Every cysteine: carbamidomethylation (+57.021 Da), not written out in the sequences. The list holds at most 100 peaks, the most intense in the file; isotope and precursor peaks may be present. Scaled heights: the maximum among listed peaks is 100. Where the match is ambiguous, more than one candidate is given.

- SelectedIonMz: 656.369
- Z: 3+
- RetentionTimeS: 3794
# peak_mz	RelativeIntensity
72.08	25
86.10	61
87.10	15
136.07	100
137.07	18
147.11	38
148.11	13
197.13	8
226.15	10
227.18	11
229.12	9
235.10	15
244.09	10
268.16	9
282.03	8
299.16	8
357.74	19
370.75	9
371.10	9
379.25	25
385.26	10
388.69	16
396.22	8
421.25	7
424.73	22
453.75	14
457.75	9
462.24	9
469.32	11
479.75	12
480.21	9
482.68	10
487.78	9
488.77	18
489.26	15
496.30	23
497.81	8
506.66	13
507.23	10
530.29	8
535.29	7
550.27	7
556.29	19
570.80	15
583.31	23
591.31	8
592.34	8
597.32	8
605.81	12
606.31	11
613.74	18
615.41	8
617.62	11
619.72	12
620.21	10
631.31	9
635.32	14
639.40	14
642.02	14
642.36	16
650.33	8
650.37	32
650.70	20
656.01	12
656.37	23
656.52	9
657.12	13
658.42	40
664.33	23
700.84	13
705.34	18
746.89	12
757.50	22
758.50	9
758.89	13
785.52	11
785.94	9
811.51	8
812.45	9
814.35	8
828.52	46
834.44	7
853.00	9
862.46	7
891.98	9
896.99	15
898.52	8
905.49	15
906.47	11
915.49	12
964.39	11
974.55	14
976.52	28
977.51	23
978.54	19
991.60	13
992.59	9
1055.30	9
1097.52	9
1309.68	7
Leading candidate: IAVHNEALGAYAVQK(carb)IVK (confidence 65%); IAVHNEALGAYAVQKIVK(carb) (confidence 25%)
Localization is not certain.
Peak identities (top candidate): 72.08 [immonium V]; 86.10 [immonium L/I]; 136.07 [immonium Y]; 147.11 [y1]; 379.25 [y6²⁺]; 421.25 [b4]; 424.73 [b8²⁺]; 462.24 [internal-YAVQ]; 479.75 [b10-H2O²⁺]; 487.78 [y8-NH3²⁺]; 488.77 [b10²⁺]; 496.30 [y8²⁺]; 535.29 [b5]; 605.81 [b12²⁺]; 606.31 [b12²⁺ iso1]; 650.37 [parent-H2O³⁺]; 656.37 [parent³⁺]; 658.42 [y5]; 664.33 [b6]; 757.50 [y6]; 758.50 [y6 iso1]; 811.51 [y7-NH3]; 828.52 [y7]; 891.98 [y16²⁺]; 905.49 [b9]; 974.55 [y8-NH3]; 976.52 [b10]; 977.51 [b10 iso1]; 991.60 [y8]; 1309.68 [b13]

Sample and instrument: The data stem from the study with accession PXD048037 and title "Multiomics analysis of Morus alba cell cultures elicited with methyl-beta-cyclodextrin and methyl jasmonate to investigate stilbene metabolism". Sample species: Morus alba. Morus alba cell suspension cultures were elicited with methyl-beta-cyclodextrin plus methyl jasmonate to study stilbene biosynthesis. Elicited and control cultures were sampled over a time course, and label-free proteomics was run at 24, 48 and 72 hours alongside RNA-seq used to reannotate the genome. Recorded for this sample: material: suspension culture cells; extract: total protein, phenol extraction, tryptic digest. The digestion used trypsin. Peptides were fragmented with CID and the spectra were recorded on 6550 iFunnel Q-TOF LC/MS.